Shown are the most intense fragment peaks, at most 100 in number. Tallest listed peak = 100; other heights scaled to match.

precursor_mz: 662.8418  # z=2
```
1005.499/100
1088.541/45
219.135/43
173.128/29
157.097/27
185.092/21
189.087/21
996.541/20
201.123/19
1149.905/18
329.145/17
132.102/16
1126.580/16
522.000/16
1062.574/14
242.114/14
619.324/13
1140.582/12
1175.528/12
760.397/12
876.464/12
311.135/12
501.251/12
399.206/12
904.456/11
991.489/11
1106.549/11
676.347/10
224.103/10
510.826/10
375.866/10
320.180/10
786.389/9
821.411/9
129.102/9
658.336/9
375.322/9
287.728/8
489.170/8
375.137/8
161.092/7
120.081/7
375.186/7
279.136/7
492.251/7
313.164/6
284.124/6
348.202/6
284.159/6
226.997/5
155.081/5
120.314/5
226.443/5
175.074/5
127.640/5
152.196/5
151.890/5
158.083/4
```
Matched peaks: 1005.499 b(10) | 1088.541 b(11)-H2O | 219.135 y(2) | 157.097 a(2) | 185.092 b(2) | 189.087 internal-TS | 996.541 y(9) | 201.123 y(2)-H2O | 329.145 b(4) | 132.102 y(1) | 242.114 b(3) | 619.324 y(12)²⁺ | 1140.582 y(11) | 876.464 b(9) | 311.135 b(4)-H2O | 1106.549 b(11) | 676.347 b(7) | 224.103 b(3)-H2O | 320.180 y(3) | 786.389 y(7) | 658.336 b(7)-H2O | 161.092 internal-TS-CO | 348.202 internal-PLH | 155.081 internal-PG
ID: SPGSPLHSLETSL (prob. 0.80); SPGSPIHSLETSL (prob. 0.20)
Observed mass: 1323.669 Da

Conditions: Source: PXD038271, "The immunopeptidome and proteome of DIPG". The sample comes from Homo sapiens. Immunopeptidomics of patient-derived diffuse intrinsic pontine glioma (DIPG) cell lines to find HLA class I-presented peptide targets for immunotherapy. Four HLA-A*02:01-positive cell lines were lysed and HLA complexes captured sequentially, first with the anti-HLA-A2 antibody BB7.2, then with the pan class I antibody W6/32, giving one run per antibody per line. The sample: strain: SU-DIPG38; material: cultured cells; health: diffuse intrinsic pontine glioma; medium: tumor stem medium; extract: HLA-A2 peptide pull-down (BB7.2); method: Q Exactive Plus, nanoLC-MS/MS DDA. The peptides went into the measurement without being digested by a protease.